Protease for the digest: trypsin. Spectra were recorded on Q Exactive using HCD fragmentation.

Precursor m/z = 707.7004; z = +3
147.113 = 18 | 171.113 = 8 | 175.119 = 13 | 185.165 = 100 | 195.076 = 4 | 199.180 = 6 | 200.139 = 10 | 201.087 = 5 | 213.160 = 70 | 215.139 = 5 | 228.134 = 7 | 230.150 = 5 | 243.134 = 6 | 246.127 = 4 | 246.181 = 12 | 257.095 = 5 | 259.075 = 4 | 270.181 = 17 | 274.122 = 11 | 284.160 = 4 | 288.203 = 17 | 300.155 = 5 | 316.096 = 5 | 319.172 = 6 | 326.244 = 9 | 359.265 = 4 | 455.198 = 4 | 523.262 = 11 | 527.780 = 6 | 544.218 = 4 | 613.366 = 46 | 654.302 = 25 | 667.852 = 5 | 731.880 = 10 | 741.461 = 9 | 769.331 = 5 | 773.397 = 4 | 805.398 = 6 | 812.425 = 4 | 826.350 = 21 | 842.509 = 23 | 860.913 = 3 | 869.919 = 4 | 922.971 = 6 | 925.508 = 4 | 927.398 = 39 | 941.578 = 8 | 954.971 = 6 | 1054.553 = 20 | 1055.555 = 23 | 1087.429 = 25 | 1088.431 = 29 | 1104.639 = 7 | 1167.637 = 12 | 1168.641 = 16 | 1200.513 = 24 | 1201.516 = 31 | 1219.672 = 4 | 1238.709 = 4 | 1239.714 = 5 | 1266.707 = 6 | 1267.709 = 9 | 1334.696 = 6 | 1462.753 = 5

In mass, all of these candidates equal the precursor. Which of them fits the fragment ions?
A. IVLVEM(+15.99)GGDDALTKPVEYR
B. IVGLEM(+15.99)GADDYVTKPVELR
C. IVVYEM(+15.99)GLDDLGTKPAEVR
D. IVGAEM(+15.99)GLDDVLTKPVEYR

Candidate B. Counting the matched b and y ions gives 4 for A, 17 for B, 3 for C and 8 for D.

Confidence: 99%
Identified fragments: y1 175.119, y2 288.203, y5 613.366, y6 741.461, y7 842.509, y8 941.578, y9 1104.639, y10 1219.672, y11 1334.696, y11(2+) 667.852, y13 1462.753, y13(2+) 731.880, y14(2+) 805.398, y15(2+) 869.919, y17(2+) 954.971, b2 213.160, b3 270.181, y14-64(2+) 773.397, y15-18(2+) 860.913, y17-64(2+) 922.971, a2 185.165, GL internal 171.113, LE-28 internal 215.139, TK internal 230.150, LE internal 243.134, GLE internal 300.155
Likely also present: VILC(+57.02)TGDMGFGSR, 2+, precursor 706.84. Ions: y3 319.172, b3 326.244, y5 523.262, y6 654.302, y7 769.331, y8 826.350, y9 927.398, y10 1087.429, y11 1200.513